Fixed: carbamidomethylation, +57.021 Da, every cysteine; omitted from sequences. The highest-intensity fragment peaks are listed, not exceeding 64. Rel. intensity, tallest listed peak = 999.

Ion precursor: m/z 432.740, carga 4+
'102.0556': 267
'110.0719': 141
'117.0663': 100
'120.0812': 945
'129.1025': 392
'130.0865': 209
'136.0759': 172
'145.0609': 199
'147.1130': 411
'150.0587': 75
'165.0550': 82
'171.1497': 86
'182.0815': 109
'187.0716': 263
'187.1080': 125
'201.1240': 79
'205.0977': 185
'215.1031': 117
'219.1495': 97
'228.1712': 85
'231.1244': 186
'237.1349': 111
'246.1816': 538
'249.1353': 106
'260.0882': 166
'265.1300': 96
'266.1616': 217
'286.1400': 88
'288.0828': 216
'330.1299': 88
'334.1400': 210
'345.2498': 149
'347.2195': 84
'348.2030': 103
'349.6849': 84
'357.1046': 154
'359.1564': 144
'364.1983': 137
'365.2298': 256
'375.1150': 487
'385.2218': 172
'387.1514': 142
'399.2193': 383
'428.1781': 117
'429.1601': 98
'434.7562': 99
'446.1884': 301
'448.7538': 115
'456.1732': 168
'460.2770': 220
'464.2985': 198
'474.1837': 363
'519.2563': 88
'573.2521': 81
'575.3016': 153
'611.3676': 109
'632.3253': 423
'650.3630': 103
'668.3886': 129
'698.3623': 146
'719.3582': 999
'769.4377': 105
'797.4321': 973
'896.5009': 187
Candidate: KHVVFGEVISGDDVVK - firm
Formula: C78H126N20O24 | Cleavages seen: 14 of 15 | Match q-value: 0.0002
Fragment matches: 102.0556 [immonium E], 110.0719 [immonium H], 117.0663 [int(SG-CO)], 120.0812 [immonium F], 129.1025 [y1-H2O], 130.0865 [y1-NH3], 145.0609 [int(SG)], 147.1130 [y1], 187.0716 [int(GE)], 187.1080 [int(DV-CO)], 201.1240 [int(IS)], 205.0977 [int(FG)], 215.1031 [int(DV)], 228.1712 [y2-H2O], 237.1349 [int(HV)], 246.1816 [y2], 249.1353 [b2-NH3], 260.0882 [int(SGD)], 266.1616 [b2], 286.1400 [int(GEV)], 288.0828 [int(GDD)], 330.1299 [int(DDV)], 334.1400 [int(FGE)], 345.2498 [y3], 347.2195 [b3-H2O], 348.2030 [b3-NH3], 365.2298 [b3], 375.1150 [int(SGDD)], 385.2218 [b11^3], 387.1514 [int(GDDV)], 399.2193 [b7^2], 448.7538 [b8^2], 460.2770 [y4], 464.2985 [b4], 575.3016 [y5], 611.3676 [b5], 632.3253 [y6], 668.3886 [b6], 719.3582 [y7], 769.4377 [a7], 797.4321 [b7], 896.5009 [b8]

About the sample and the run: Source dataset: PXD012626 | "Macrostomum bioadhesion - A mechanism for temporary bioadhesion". The origin of the sample is Macrostomum lignano. Sample conditions: strain: DV1; material: tail tissue; extract: deglycosylated. Digestion: Lys-N. Fragmentation: HCD; instrument: Q Exactive.